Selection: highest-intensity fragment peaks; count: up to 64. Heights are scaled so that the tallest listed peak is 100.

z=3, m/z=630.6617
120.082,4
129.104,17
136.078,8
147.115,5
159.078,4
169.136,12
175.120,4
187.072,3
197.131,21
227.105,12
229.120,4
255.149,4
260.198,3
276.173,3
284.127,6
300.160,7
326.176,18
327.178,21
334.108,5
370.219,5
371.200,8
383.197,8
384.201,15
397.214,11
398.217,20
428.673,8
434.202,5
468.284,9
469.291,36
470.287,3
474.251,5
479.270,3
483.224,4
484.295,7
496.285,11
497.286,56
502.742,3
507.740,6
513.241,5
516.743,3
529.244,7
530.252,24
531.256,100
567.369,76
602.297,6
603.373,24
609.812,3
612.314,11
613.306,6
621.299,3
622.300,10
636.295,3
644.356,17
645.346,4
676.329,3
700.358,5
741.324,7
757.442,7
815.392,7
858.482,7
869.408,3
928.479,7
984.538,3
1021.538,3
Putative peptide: ARGDEPDKYTIGIGQNR (fairly confident, 90%)
Mods: none | Elemental formula: C79H128N26O28 | Theoretical neutral mass: 1888.9391 Da | Cleavages seen: 8 of 16 | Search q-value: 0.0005 | Precursor neutral mass: 1888.963 Da
Matched peaks:
  175.120 y1
  474.251 y4
  644.356 y6
  757.442 y7
  858.482 y8
  1021.538 y9
  529.244 b5
  741.324 b7
  869.408 b8
  516.743 b9++
  507.740 b9-H2O++
  700.358 b13-NH3++
  136.078 Y immonium

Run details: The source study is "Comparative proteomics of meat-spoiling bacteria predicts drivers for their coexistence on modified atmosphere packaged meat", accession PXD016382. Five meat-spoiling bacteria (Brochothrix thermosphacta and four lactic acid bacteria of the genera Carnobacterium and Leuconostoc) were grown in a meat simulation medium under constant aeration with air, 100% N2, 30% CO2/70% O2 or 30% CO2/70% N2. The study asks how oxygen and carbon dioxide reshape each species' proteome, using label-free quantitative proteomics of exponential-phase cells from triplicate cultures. The digestion used trypsin. Instrument used: Q Exactive HF-X. Fragmentation used: HCD.